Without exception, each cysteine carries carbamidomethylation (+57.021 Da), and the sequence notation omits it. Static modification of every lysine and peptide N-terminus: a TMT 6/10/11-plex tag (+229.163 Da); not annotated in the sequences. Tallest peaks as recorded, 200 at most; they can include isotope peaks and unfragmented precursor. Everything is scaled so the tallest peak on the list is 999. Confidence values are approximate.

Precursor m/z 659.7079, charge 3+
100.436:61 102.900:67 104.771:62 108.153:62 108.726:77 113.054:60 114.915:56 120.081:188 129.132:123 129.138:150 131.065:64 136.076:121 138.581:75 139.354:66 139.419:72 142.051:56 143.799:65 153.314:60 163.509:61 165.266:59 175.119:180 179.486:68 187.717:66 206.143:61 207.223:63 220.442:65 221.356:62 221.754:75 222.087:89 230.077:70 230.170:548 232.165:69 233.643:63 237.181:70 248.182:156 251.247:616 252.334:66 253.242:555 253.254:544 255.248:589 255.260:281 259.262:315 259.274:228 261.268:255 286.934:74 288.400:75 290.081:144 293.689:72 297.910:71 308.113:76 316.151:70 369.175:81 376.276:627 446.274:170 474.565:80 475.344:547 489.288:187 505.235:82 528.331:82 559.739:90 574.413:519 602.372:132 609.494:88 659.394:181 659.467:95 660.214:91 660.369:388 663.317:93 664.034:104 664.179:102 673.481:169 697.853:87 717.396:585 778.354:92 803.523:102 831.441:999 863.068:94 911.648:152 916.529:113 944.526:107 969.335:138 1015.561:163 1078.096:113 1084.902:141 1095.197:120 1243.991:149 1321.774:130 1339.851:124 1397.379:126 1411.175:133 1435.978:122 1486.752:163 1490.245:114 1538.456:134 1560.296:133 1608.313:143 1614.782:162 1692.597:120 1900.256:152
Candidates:
- TGTIDNLACEVVVK: 99%
Mods: only the fixed ones; Molecular formula: C80[13C]8H151N19[15N]2O27S; Monoisotopic mass: 1976.1018 Da; Precursor error: +0.0 ppm; From protein: Uncharacterized protein (MGAL_10B007857, A0A8B6DKJ4); Organism: Mytilus galloprovincialis; Specificity: one end was not made by the enzyme; Order taken from the database: T1-T3, C9-E10
Ions assigned: y1 at 376.276, y2 at 475.344, y3 at 574.413, y4 at 673.481, b3 at 489.288, b4 at 602.372, b5 at 717.396, b6 at 831.441, b7 at 944.526, b8 at 1015.561, a7 at 916.529, intact tag at 230.170, reporter at 129.132, reporter at 129.138

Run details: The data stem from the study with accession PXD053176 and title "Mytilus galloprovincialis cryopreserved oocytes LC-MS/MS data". The sample material stems from Mytilus galloprovincialis. The sample: material: oocytes; multiplexed conditions: seawater control, DMSO 1.5 M, ethylene glycol 1.5 M, each cryoprotectant with flash freezing or monitored slow freezing; fraction: 4. The protease used was trypsin. The instrument was LTQ Orbitrap Elite.